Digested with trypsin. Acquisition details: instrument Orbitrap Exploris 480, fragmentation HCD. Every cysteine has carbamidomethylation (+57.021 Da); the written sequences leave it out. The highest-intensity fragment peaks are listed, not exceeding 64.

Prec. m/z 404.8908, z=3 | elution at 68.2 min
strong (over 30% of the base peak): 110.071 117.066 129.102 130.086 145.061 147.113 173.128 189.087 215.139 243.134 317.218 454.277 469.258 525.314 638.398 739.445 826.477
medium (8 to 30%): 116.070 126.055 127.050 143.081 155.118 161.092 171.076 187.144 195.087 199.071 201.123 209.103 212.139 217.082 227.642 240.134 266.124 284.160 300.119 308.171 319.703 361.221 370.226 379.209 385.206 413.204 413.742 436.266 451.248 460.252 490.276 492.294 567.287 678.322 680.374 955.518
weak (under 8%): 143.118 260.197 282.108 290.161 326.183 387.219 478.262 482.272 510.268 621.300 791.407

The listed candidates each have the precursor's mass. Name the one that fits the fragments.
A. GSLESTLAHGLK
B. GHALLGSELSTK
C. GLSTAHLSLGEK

A - GSLESTLAHGLK.

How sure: very high, 99%
Fragment ions: 525.31 = y5 | 173.13 = int(SL-28) | 454.28 = y4 | 215.14 = int(TL) | 638.40 = y6 | 317.22 = y3 | 826.48 = y8 | 117.07 = a2 | 469.26 = y9-18^2+ | 147.11 = y1 | 145.06 = b2 | 739.45 = y7 | 189.09 = int(ST) | 110.07 = H immonium | 243.13 = int(LE) | 130.09 = y1-17 | 129.10 = y1-18 | 240.13 = b3-18 | 413.74 = y8^2+ | 187.14 = int(TL-28) | 171.08 = int(ST-18) | 319.70 = y6^2+ | 370.23 = y7^2+ | 379.21 = int(LAHG) | 161.09 = int(ST-28) | 266.12 = int(AHG) | 195.09 = int(HG) | 199.07 = int(ES-18) | 955.52 = y9 | 201.12 = int(SL) | 361.22 = y7-18^2+ | 308.17 = int(HGL) | 209.10 = int(AH) | 127.05 = b2-18 | 436.27 = y4-18 | 227.64 = y4^2+ | 217.08 = int(ES) | 478.26 = y9^2+ | 260.20 = y2